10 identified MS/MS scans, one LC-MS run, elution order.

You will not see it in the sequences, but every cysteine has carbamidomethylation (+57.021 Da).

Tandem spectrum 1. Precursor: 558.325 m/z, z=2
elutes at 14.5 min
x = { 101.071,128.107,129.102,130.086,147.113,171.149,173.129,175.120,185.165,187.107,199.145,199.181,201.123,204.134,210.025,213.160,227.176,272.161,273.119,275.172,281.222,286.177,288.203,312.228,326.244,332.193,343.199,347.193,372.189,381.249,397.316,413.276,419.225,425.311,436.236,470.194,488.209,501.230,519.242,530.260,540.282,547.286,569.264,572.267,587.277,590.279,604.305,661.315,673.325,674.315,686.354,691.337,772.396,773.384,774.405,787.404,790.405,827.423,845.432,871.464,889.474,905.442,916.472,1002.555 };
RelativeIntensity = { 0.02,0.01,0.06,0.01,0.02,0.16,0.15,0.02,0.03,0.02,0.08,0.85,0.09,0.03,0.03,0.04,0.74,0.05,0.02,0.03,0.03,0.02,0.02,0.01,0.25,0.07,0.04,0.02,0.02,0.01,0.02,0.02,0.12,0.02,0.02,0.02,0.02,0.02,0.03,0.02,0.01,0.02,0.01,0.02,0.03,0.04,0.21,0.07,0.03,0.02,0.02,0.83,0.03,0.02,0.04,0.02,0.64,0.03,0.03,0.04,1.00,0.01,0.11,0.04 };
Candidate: LIVVSGQSGAGK
Confidence: 99%
Matched intensity: 85% | From protein: Nucleotide-binding protein VC_2532 (VC_2532, Q9KP47) | Neutral mass: 1114.635 Da
Peak identities: 101.071 (immonium Q), 129.102 (y1-H2O), 130.086 (y1-NH3), 147.113 (y1), 171.149 (internal-VV-CO), 185.165 (internal-IV-CO), 187.107 (y2-NH3), 199.145 (internal-VV), 199.181 (a2), 204.134 (y2), 213.160 (internal-IV), 227.176 (b2), 273.119 (internal-SGQ), 275.172 (y3), 286.177 (internal-VVS), 312.228 (internal-IVV), 326.244 (b3), 332.193 (y4), 343.199 (internal-VVSG), 372.189 (internal-VSGQ), 397.316 (a4), 419.225 (y5), 425.311 (b4), 436.236 (y10-H2O++), 530.260 (y6-NH3), 547.286 (y6), 587.277 (y7-NH3), 604.305 (y7), 673.325 (y8-H2O), 674.315 (y8-NH3), 691.337 (y8), 772.396 (y9-H2O), 773.384 (y9-NH3), 790.405 (y9), 871.464 (y10-H2O), 889.474 (y10), 1002.555 (y11)

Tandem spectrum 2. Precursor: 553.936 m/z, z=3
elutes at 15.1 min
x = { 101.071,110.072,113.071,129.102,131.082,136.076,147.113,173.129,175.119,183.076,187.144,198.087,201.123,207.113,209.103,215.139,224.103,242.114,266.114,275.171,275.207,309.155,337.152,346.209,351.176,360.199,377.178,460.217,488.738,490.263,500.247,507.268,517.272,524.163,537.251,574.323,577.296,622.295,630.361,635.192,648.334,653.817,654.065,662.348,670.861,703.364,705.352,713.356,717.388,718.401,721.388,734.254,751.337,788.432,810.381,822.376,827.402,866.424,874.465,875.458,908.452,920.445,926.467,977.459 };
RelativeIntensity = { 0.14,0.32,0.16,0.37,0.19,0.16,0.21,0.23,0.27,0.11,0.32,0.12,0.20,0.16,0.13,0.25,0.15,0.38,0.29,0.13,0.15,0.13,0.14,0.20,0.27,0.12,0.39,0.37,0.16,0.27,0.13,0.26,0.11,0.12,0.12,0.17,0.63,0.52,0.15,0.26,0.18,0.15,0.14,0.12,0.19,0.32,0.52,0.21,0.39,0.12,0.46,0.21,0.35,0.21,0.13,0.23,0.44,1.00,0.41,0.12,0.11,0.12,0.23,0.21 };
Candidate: ANNDLTDQASLQNGAK
Confidence: 90%
Matched intensity: 13% | From protein: Ubiquinol--cytochrome c reductase, cytochrome c1 (VC_0575, Q9KUE6) | Neutral mass: 1658.786 Da
Peak identities: 101.071 (immonium Q), 129.102 (y1-H2O), 147.113 (y1), 201.123 (y2-NH3), 275.171 (y3), 500.247 (y5-NH3), 517.272 (y5), 630.361 (y6), 717.388 (y7), 788.432 (y8)
Likely interfering peptide: EGPAEDFANR/2 at m/z 553.25, with 175.119 (y1), 360.199 (y3), 507.268 (y4), 622.295 (y5), 751.337 (y6), 822.376 (y7)

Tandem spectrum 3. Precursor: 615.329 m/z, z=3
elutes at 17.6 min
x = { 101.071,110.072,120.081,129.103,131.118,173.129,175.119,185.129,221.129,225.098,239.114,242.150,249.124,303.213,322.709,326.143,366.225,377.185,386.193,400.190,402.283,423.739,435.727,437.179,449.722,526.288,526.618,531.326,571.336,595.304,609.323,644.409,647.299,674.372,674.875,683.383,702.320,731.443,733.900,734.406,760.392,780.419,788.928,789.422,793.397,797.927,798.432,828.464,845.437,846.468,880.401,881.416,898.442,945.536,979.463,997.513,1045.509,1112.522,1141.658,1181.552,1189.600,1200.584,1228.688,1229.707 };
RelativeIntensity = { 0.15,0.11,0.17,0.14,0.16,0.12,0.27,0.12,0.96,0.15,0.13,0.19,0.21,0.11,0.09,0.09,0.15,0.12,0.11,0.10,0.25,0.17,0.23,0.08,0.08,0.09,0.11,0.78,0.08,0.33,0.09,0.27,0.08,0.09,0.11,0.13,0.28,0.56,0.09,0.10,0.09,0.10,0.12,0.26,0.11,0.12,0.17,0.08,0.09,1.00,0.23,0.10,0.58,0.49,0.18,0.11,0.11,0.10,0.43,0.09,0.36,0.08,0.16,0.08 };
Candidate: TFQTHSPVVDSIEVKR with an M+1 precursor
Confidence: 90%
Matched intensity: 74% | Neutral mass: 1842.965 Da (M+1 peak)
Peak identities: 101.071 (immonium Q), 110.072 (immonium H), 120.081 (immonium F), 175.119 (y1), 221.129 (a2), 225.098 (internal-HS), 239.114 (internal-TH), 249.124 (b2), 303.213 (y2), 322.709 (y5++), 326.143 (internal-THS), 366.225 (y6++), 377.185 (b3), 400.190 (b7++), 402.283 (y3), 423.739 (y7++), 449.722 (b8++), 531.326 (y4), 571.336 (y10++), 609.323 (precursor-NH3+++), 644.409 (y5), 674.372 (y12-H2O++), 674.875 (y12-H2O++ 13C), 683.383 (y12++), 702.320 (b6), 731.443 (y6), 733.900 (y13++), 734.406 (y13++ 13C), 788.928 (y14-H2O++), 789.422 (y14-NH3++), 797.927 (y14++), 798.432 (y14++ 13C), 828.464 (y7-H2O), 846.468 (y7), 881.416 (b8-NH3), 898.442 (b8), 945.536 (y8), 997.513 (b9), 1141.658 (y10), 1181.552 (b11-H2O), 1228.688 (y11)

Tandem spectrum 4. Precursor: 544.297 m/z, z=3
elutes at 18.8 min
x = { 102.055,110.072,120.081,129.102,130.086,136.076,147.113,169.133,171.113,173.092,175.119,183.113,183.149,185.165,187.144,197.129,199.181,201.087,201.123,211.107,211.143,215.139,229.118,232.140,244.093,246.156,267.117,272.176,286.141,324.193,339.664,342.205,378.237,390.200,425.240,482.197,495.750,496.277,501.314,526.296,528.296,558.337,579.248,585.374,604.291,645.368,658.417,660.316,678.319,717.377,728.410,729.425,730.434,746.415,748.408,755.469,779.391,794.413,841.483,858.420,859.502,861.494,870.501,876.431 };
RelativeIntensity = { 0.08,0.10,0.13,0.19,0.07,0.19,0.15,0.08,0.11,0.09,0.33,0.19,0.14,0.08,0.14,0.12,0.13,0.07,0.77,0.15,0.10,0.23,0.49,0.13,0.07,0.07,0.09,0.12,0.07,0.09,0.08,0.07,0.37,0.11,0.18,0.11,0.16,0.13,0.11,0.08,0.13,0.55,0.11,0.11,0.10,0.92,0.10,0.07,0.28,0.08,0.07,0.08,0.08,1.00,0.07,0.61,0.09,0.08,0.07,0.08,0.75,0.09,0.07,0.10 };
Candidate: VPHTQDPTPIVDAIK
Confidence: 90%
Matched intensity: 23% | From protein: Sco1-related protein (VC_A0038, Q9KNC7) | Neutral mass: 1629.869 Da
Peak identities: 110.072 (immonium H), 129.102 (y1-H2O), 130.086 (y1-NH3), 147.113 (y1), 169.133 (a2), 197.129 (b2), 286.141 (internal-VDA), 339.664 (b6++), 378.237 (y7++), 425.240 (internal-PIVD), 482.197 (internal-HTQD), 496.277 (internal-PIVDA), 658.417 (y6), 660.316 (b6-H2O), 678.319 (b6), 755.469 (y7)

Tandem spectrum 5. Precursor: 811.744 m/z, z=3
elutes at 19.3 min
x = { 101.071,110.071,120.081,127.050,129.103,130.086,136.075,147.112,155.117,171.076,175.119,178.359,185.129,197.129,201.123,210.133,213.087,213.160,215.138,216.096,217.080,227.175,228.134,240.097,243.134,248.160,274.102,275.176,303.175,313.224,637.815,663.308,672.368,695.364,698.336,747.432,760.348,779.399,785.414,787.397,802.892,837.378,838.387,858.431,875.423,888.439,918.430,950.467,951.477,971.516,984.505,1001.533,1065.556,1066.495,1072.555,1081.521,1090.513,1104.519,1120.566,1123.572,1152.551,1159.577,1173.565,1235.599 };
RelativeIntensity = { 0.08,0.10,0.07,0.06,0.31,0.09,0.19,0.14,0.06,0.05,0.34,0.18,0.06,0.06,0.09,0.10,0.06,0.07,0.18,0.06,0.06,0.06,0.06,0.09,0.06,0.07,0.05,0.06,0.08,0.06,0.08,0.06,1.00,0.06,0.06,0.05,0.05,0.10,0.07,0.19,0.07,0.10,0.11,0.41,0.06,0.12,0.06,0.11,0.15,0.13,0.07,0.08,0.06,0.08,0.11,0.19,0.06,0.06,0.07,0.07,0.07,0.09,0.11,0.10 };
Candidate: KIATGDTSNLGDTSTLADPSVVDR
Confidence: 90%
Matched intensity: 39% | From protein: Acetyl-coenzyme A synthetase (acsA, Q9KV59) | Neutral mass: 2432.210 Da
Peak identities: 175.119 (y1), 274.102 (internal-TGD), 313.224 (b3), 637.815 (b13++), 672.368 (y6), 779.399 (b16-H2O++), 787.397 (y7), 858.431 (y8), 888.439 (b9), 971.516 (y9), 984.505 (b10-NH3), 1001.533 (b10), 1072.555 (y10), 1173.565 (b12)

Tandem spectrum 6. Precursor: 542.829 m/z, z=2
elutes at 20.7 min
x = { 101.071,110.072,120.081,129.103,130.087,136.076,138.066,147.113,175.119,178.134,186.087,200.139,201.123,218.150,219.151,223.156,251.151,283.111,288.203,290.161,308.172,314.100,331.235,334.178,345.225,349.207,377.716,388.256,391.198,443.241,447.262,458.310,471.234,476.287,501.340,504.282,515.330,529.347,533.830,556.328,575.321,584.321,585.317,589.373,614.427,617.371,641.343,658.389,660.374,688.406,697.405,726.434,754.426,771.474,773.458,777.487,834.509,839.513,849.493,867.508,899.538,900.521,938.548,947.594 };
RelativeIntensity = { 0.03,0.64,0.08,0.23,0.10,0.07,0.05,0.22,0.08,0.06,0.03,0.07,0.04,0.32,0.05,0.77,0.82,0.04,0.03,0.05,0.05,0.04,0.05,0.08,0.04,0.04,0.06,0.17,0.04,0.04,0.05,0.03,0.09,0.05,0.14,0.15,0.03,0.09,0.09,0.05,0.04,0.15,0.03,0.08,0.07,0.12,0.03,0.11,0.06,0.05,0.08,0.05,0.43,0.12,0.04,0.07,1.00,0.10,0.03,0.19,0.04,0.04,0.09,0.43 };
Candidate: HLGYILGIAK
Confidence: 99%
Matched intensity: 80% | From protein: Adenylosuccinate synthetase (purA, Q9KNX8) | Neutral mass: 1083.643 Da
Peak identities: 110.072 (immonium H), 129.103 (y1-H2O), 130.087 (y1-NH3), 136.076 (immonium Y), 147.113 (y1), 200.139 (y2-H2O), 201.123 (y2-NH3), 218.150 (y2), 223.156 (a2), 251.151 (b2), 290.161 (b3-H2O), 308.172 (b3), 331.235 (y3), 334.178 (internal-LGY), 349.207 (b6++), 377.716 (b7++), 388.256 (y4), 443.241 (a4), 447.262 (internal-LGYI), 471.234 (b4), 501.340 (y5), 533.830 (precursor-H2O++), 556.328 (a5), 584.321 (b5), 614.427 (y6), 697.405 (b6), 726.434 (a7), 754.426 (b7), 777.487 (y7), 834.509 (y8), 839.513 (a8), 849.493 (b8-H2O), 867.508 (b8), 938.548 (b9), 947.594 (y9)

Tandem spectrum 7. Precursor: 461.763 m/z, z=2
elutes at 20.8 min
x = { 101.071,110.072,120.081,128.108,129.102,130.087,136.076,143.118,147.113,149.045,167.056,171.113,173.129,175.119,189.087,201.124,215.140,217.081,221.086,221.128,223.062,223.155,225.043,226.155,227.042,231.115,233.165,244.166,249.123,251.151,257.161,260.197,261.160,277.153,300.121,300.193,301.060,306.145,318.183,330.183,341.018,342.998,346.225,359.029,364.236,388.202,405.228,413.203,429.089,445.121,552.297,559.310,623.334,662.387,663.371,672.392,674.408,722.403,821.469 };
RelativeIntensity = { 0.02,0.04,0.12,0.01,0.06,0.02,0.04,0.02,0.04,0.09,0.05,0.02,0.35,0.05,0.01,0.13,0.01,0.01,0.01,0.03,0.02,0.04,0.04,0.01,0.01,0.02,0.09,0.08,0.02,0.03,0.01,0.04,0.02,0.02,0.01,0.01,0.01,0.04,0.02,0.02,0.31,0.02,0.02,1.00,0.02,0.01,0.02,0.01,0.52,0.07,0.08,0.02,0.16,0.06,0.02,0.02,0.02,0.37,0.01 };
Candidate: TVVAFMVR
Confidence: 99%
Matched intensity: 30% | From protein: Chemotaxis protein CheV, putative (VC_A0954, Q9KKZ6) | Neutral mass: 921.511 Da
Peak identities: 120.081 (immonium F), 173.129 (a2), 175.119 (y1), 201.124 (b2), 257.161 (y2-NH3), 300.193 (b3), 318.183 (internal-VAF), 388.202 (y3-NH3), 405.228 (y3), 552.297 (y4), 623.334 (y5), 722.403 (y6), 821.469 (y7)

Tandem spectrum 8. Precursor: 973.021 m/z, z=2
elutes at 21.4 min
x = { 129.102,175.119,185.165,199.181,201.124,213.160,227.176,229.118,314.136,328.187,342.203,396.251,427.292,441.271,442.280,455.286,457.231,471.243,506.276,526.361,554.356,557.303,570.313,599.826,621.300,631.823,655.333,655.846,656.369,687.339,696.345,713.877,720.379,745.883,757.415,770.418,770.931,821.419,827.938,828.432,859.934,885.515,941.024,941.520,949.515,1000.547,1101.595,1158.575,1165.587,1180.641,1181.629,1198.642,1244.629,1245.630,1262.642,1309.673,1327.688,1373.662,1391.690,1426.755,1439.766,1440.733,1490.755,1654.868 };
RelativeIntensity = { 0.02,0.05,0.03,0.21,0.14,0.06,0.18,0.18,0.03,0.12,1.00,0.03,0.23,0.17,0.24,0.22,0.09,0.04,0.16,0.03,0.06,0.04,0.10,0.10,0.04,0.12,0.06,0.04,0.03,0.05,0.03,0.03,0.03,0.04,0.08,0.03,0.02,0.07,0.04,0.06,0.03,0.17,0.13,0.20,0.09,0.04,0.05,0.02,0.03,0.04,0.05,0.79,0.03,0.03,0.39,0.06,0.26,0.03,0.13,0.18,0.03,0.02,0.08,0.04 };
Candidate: LIDIVEPTDKTVDALM[Oxidation]R
Confidence: 99%
Matched intensity: 91% | From protein: Small ribosomal subunit protein uS10 (rpsJ, Q9KNY3) | Neutral mass: 1944.027 Da
Peak identities: 175.119 (y1), 185.165 (internal-IV-CO), 199.181 (a2), 201.124 (internal-TV), 213.160 (internal-IV), 227.176 (b2), 229.118 (internal-ID), 314.136 (internal-PTD), 328.187 (internal-DIV), 342.203 (b3), 427.292 (a4), 441.271 (internal-IDIV), 442.280 (y4-CH4SO), 455.286 (b4), 457.231 (internal-DIVE), 506.276 (y4), 526.361 (a5), 554.356 (b5), 557.303 (y5-CH4SO), 599.826 (y11-CH4SO++), 621.300 (y5), 631.823 (y11++), 656.369 (y6-CH4SO), 687.339 (y12-H2O++), 696.345 (y12++), 713.877 (y13-CH4SO++), 720.379 (y6), 745.883 (y13++), 821.419 (y7), 827.938 (y15-CH4SO++), 859.934 (y15++), 885.515 (y8-CH4SO), 941.024 (precursor-CH4SO++), 941.520 (precursor-CH4SO++ 13C), 949.515 (y8), 1000.547 (y9-CH4SO), 1101.595 (y10-CH4SO), 1165.587 (y10), 1198.642 (y11-CH4SO), 1244.629 (y11-H2O), 1245.630 (y11-H2O 13C), 1262.642 (y11), 1327.688 (y12-CH4SO), 1373.662 (y12-H2O), 1391.690 (y12), 1426.755 (y13-CH4SO), 1439.766 (b13), 1490.755 (y13), 1654.868 (y15-CH4SO)

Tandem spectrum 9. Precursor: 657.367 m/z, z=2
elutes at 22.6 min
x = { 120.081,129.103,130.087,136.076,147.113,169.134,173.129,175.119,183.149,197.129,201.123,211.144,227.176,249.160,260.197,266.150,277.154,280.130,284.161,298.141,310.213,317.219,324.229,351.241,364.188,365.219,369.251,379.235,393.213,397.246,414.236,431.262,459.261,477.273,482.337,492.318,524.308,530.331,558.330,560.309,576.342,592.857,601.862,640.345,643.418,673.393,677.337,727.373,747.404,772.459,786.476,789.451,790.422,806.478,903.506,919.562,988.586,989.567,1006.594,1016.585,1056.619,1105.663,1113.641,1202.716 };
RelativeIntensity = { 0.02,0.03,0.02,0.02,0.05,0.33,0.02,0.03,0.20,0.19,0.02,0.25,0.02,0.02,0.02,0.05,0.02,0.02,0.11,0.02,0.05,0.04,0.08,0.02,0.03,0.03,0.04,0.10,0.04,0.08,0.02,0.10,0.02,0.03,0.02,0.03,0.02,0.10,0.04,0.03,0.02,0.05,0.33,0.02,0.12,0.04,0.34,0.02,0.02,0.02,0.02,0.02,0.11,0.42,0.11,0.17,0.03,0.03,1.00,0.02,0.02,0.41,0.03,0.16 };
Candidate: EAPILLPFGNSR
Confidence: 90%
Matched intensity: 13% | From protein: Oligopeptide ABC transporter, ATP-binding protein (VC_1094, Q9KT11) | Neutral mass: 1312.719 Da
Peak identities: 120.081 (immonium F), 175.119 (y1), 280.130 (b3-H2O), 298.141 (b3), 393.213 (b4-H2O), 524.308 (b5), 677.337 (y6), 790.422 (y7), 903.506 (y8), 1016.585 (y9), 1113.641 (y10)

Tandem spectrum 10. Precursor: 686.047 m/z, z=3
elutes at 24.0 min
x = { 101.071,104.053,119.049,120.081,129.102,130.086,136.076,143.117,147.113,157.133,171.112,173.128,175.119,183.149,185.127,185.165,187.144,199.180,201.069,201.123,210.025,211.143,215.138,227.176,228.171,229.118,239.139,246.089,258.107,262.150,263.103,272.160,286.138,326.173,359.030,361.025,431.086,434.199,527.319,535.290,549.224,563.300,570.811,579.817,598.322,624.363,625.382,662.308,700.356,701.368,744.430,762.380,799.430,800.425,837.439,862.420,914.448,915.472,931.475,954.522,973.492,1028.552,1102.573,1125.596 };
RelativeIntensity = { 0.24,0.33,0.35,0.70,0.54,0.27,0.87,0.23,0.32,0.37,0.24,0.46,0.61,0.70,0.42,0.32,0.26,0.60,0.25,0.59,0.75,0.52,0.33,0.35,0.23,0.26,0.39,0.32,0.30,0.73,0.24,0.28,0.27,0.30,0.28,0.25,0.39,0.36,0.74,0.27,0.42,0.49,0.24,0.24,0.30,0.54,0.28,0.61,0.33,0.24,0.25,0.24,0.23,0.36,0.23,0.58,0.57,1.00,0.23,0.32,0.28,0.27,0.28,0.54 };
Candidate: LIPTGTGALLGSLTVLDGDSR
Confidence: 90%
Matched intensity: 22% | From protein: TolA protein (VC_1837, Q9KR10) | Neutral mass: 2055.119 Da
Peak identities: 175.119 (y1), 199.180 (a2), 227.176 (b2), 262.150 (y2), 286.138 (internal-LDG), 434.199 (y4), 549.224 (y5), 662.308 (y6), 862.420 (y8), 915.472 (y19++)

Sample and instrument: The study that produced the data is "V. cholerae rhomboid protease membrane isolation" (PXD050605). In terms of species, the sample is from Vibrio cholerae O1 biovar El Tor str. N16961. Membrane fractions of Vibrio cholerae wild type, a glpG deletion mutant and an rssP insertion mutant were compared by label-free proteomics. The aim was to find proteins that need the rhomboid proteases GlpG or RssP for membrane localization. The sample: strain: N16961; material: membrane fraction; fraction: gel band 10. Peptides were generated by digestion with trypsin. Spectra from Orbitrap Fusion Lumos.